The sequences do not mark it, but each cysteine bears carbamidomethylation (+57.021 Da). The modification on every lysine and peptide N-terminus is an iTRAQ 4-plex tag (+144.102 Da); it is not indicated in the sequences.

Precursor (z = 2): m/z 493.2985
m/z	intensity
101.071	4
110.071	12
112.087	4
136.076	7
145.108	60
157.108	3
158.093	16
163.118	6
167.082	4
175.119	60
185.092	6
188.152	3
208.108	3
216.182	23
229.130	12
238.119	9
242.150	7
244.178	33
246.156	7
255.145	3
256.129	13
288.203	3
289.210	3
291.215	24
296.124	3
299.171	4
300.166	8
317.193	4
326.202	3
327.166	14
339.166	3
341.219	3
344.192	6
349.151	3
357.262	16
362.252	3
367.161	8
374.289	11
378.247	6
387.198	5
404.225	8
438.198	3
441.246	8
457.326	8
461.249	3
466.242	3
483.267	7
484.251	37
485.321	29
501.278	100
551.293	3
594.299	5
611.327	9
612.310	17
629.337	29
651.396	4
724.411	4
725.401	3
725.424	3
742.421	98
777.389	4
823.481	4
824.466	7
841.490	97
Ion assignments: y1 +R (175.119), y2 +A (246.156), y3 +A (317.193), y4 +S (404.225), y5 +P (501.278), y6 +Q (629.337), y7 +L (742.421), b1 +V (244.178), b2 +L (357.262), b3 +Q (485.321), y1-H2O (157.108), y1-NH3 (158.093), y2-NH3 (229.130), y3-NH3 (300.166), y4-NH3 (387.198), y5-H2O (483.267), y5-NH3 (484.251), y6-H2O (611.327), y6-NH3 (612.310), y7-H2O (724.411), y7-NH3 (725.401), b5-H2O (651.396), a1 (216.182), a3 (457.326), int PS-H2O (167.082), int PS (185.092), int PSA-H2O (238.119), int LQ (242.150), int PSA (256.129), int PSAA (327.166), imm. Q (101.071), imm. R-NH3 (112.087), tag ion (145.108)
Shortlist: {"VLQPSAAR": "confident"}
Molecular formula: C40[13C]3H76N13[15N]O12 | Monoisotopic mass: 984.5838 Da | Matched intensity: 72% | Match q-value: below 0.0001 | Species: Mus musculus | Measured neutral mass: 984.582 Da

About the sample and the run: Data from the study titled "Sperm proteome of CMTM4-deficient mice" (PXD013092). Sample organism: Mus musculus. Experimental condition: material: sperm; itraq mix: Cmtm4 knockout and wild type. The peptides come from proteins digested with trypsin. MS/MS acquired on Q Exactive.